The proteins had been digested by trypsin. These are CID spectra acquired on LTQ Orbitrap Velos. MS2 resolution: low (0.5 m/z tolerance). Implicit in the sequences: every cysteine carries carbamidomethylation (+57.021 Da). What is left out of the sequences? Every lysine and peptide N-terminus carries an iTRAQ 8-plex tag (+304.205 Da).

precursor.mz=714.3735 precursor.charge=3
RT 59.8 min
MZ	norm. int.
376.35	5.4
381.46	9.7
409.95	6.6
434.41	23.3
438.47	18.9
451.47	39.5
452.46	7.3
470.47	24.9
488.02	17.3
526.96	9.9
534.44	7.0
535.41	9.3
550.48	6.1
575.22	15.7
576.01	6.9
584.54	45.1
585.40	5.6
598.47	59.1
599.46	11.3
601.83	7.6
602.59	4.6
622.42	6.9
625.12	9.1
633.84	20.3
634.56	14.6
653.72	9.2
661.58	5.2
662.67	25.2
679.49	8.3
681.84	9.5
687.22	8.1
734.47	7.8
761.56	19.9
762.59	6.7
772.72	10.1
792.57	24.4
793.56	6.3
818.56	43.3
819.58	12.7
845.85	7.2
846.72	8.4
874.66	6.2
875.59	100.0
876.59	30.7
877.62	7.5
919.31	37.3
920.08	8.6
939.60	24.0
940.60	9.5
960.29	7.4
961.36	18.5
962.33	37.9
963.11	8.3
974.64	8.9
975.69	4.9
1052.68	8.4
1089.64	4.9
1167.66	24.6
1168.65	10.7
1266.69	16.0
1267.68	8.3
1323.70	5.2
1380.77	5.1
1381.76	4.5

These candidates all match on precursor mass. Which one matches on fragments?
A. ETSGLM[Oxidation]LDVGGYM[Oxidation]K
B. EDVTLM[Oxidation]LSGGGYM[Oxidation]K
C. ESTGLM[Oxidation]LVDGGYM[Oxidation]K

A
Matched fragment ions of the b and y series: 23 for A, 12 for B and 19 for C.

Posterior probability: 0.99
Annotated peaks: y3(2+) 381.46, y4(2+) 409.95, b1 434.41, y5(2+) 438.47, y1 451.47, y1+i 452.46, b6(2+) 470.47, y6(2+) 488.02, b7(2+) 526.96, b2 535.41, b8(2+) 584.54, y2 598.47, y2+i 599.46, y8(2+) 601.83, b3 622.42, b9-H2O(2+) 625.12, b9(2+) 633.84, b4-H2O 661.58, b10(2+) 662.67, b4 679.49, y3 761.56, y3+i 762.59, b12(2+) 772.72, b5 792.57, b5+i 793.56, y4 818.56, y4+i 819.58, y5 875.59, y5+i 876.59, b6 939.60, b6+i 940.60, y6 974.64, y6+i 975.69, b7 1052.68, y7 1089.64, b8 1167.66, b8+i 1168.65, b9 1266.69, b9+i 1267.68, b10 1323.70, b11 1380.77, b11+i 1381.76